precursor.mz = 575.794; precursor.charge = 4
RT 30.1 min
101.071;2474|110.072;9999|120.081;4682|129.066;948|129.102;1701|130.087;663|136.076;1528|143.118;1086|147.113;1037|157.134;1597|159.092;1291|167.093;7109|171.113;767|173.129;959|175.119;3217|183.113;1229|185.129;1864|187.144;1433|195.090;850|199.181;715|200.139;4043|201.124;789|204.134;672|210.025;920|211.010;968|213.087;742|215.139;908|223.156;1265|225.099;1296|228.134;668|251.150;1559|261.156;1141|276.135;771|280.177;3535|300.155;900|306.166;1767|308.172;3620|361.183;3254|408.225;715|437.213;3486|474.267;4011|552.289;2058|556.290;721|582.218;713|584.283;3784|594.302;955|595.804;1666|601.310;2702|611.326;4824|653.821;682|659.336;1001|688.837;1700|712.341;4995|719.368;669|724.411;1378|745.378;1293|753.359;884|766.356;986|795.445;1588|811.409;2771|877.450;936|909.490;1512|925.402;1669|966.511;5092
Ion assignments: 101.071 -> immonium Q | 110.072 -> immonium H | 120.081 -> immonium F | 143.118 -> int LG-CO | 157.134 -> int LA-CO | 167.093 -> a1 | 171.113 -> int LG | 175.119 -> y1 | 185.129 -> int LA | 195.090 -> b1 | 200.139 -> int QV-CO | 223.156 -> int IH-CO | 225.099 -> int SH | 228.134 -> int QV | 251.150 -> int IH | 276.135 -> int FQ | 280.177 -> a2 | 300.155 -> int LAD | 306.166 -> y5^2+ | 308.172 -> b2 | 361.183 -> y3 | 437.213 -> b3 | 474.267 -> y4 | 552.289 -> y10^2+ | 556.290 -> a4 | 584.283 -> b4 | 594.302 -> y5-NH3 | 595.804 -> y11^2+ | 611.326 -> y5 | 688.837 -> y13^2+ | 712.341 -> b5 | 724.411 -> y6 | 745.378 -> y14^2+ | 753.359 -> b13^2+ | 795.445 -> y7 | 811.409 -> b6 | 909.490 -> y8 | 966.511 -> y9
Best match: [Carbamidomethyl]-HIEFQVLADSHGNAIHLGER
Confidence: 50%
Could also be: H[Carbamidomethyl]IEFQVLADSHGNAIHLGER (confidence 35%); other (confidence 15%)
Too few site-determining ions to place the modification firmly.
Observed mass: 2299.147 Da

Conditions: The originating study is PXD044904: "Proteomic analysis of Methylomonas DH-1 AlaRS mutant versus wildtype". Material from Methylomonas sp. was analysed. Sample conditions: strain: DH-1; material: cells; medium: nitrate mineral salts medium with 20% methane. Proteins were cut into peptides with trypsin. Measured on Q Exactive Plus (HCD).